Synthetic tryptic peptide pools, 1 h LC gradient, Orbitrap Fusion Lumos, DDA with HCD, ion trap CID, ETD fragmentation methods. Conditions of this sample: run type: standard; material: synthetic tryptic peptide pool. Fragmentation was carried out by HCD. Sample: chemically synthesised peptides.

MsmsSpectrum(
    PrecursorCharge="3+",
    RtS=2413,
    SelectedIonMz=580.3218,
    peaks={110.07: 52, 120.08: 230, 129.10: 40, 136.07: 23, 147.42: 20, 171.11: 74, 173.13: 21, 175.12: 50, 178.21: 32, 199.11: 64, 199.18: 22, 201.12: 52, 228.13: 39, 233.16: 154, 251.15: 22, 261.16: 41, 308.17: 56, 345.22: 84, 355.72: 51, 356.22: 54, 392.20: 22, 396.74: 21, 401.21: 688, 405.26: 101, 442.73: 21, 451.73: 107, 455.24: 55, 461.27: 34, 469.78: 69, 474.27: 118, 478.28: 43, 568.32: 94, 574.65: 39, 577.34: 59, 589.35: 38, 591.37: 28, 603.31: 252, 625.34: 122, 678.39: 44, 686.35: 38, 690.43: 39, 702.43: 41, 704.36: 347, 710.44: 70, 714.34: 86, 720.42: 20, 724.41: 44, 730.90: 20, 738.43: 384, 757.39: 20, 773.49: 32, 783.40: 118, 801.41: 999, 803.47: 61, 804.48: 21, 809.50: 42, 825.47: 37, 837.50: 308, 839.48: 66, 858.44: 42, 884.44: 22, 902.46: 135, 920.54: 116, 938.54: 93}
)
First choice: FLGHLGLVTPTEEGLR
Est. probability: 0.99
PTMs: none | Formula: C79H127N21O23 | Calculated mass: 1737.9414 Da | Share of listed intensity explained: 82% | Bonds covered: 12 of 15 | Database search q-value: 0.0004
Peak labels:
m/z 110.07: imm H
m/z 120.08: imm F
m/z 171.11: internal LG
m/z 173.13: internal VT-CO
m/z 175.12: y1
m/z 199.11: internal TP
m/z 201.12: internal VT
m/z 233.16: a2
m/z 251.15: internal HL
m/z 261.16: b2
m/z 308.17: internal LGH
m/z 345.22: y3
m/z 392.20: y7-H2O++
m/z 401.21: y7++
m/z 442.73: y8-H2O++
m/z 451.73: y8++
m/z 455.24: b4
m/z 469.78: b9++
m/z 474.27: y4
m/z 568.32: b5
m/z 574.65: p-NH3+++
m/z 603.31: y5
m/z 625.34: b6
m/z 686.35: y6-H2O
m/z 704.36: y6
m/z 710.44: a7
m/z 720.42: b7-H2O
m/z 730.90: y14-H2O++
m/z 738.43: b7
m/z 783.40: y7-H2O
m/z 801.41: y7
m/z 809.50: a8
m/z 837.50: b8
m/z 884.44: y8-H2O
m/z 902.46: y8
m/z 920.54: b9-H2O
m/z 938.54: b9